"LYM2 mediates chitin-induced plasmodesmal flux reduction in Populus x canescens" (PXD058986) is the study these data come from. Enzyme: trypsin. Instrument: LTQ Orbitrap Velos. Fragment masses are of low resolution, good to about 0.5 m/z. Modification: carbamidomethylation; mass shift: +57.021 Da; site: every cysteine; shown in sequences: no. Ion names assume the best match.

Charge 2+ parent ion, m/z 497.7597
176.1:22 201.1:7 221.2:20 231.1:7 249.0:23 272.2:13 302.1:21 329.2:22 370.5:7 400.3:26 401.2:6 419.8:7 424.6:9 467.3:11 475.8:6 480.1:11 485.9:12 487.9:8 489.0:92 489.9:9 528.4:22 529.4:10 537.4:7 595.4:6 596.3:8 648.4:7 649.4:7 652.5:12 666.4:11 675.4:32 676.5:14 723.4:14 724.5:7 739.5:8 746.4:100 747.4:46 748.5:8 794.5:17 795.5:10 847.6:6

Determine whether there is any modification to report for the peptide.
The answer is no.

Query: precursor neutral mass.
Result 993.505 Da; calc: (m/z − 1.00728) × 2.

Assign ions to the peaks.
746.4 (y7+), 489.0 (parent-H2O++), 747.4 (y7+ iso1), 675.4 (y6+), 400.3 (y4+), 249.0 (b2+), 329.2 (y3+), 528.4 (y5+), 302.1 (b3-H2O+), 221.2 (a2+), 723.4 (b7+), 676.5 (y6+ iso1), 272.2 (y2+), 666.4 (b6+), 467.3 (b4+), 529.4 (y5+ iso1), 424.6 (y8++), 724.5 (b7+ iso1), 231.1 (b2-H2O+), 649.4 (b6-NH3+), 648.4 (b6-H2O+), 595.4 (b5+), 401.2 (y4+ iso1)

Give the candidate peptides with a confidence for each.
FTAFQAGPR [99%]

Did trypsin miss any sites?
None.

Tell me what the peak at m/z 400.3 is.
At m/z 400.3: y4+, corresponding to the last 4 residues (AGPR), charge 1+.

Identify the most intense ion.
At m/z 746.4: y7+, corresponding to the last 7 residues (AFQAGPR), charge 1+.

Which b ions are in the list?
b2, b4, b5, b6 and b7.